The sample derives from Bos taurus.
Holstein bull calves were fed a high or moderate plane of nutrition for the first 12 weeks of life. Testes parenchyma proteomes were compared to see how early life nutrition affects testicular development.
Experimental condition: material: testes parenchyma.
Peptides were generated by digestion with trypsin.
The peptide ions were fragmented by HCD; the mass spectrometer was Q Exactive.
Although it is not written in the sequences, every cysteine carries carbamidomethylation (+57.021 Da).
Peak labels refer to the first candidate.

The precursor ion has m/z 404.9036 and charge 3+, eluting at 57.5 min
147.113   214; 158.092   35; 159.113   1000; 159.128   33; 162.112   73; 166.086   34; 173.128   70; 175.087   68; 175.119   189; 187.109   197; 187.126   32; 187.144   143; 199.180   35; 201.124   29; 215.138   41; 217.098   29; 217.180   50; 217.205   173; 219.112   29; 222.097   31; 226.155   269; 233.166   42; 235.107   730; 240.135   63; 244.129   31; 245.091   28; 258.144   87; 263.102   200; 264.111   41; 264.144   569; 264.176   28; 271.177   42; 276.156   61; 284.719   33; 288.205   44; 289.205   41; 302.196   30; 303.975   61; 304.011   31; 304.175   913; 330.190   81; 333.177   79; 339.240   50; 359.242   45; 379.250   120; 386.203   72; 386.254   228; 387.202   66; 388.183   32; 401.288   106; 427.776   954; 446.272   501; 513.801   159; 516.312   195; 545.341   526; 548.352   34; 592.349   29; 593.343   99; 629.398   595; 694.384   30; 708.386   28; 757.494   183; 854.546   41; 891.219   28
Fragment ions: 175.119 y1 +R, 288.205 y2 +L, 401.288 y3 +L, 516.312 y4 +D, 629.398 y5 +I, 757.494 y6 +K, 379.250 y6^2, 854.546 y7 +P, 427.776 y7^2, 513.801 y9^2 +GD, 187.109 b2 +SV, 244.129 b3 +G, 158.092 y1-NH3, 271.177 y2-NH3, 159.113 a2, 339.240 internal PKI
First choice: SVGDPKIDLLR, probability 99%
Molecular formula: C53H93N15O17
Calculated monoisotopic mass: 1211.6874 Da
Error: +1.3 ppm
Intensity explained: 39%
Backbone bonds with an ion: 9 of 10
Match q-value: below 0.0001
Order not shown by the fragments: S1-V2